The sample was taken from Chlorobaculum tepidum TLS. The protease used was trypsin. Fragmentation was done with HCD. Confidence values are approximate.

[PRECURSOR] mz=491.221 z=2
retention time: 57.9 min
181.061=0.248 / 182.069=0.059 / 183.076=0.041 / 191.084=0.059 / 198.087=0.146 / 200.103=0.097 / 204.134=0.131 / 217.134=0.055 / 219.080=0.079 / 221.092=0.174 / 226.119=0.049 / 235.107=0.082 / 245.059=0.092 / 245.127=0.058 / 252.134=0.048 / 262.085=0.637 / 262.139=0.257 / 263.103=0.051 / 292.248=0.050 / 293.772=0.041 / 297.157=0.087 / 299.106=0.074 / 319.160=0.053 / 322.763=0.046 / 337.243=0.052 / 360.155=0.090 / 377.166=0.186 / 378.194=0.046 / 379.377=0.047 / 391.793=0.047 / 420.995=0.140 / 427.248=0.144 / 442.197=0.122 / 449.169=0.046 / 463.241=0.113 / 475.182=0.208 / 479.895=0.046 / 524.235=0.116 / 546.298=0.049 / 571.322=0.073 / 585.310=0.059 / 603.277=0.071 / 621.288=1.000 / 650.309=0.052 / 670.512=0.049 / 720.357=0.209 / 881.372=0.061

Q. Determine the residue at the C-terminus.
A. Lysine, written K.

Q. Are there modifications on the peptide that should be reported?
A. Yes, list oxidation on M2.

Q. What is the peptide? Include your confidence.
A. NM[Oxidation]VPFDDK
Reliability: high

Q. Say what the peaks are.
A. 262.14 (y2), 377.17 (y3), 524.24 (y4), 621.29 (y5), 720.36 (y6), 262.09 (b2), 603.28 (y5-H2O), 198.09 (b2-CH4SO), 245.06 (b2-NH3), 297.16 (b3-CH4SO), 217.13 (internal PF-CO), 235.11 (internal FD-CO), 245.13 (internal PF), 263.10 (internal FD), 360.16 (internal PFD), 475.18 (internal PFDD)

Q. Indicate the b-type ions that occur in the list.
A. b2.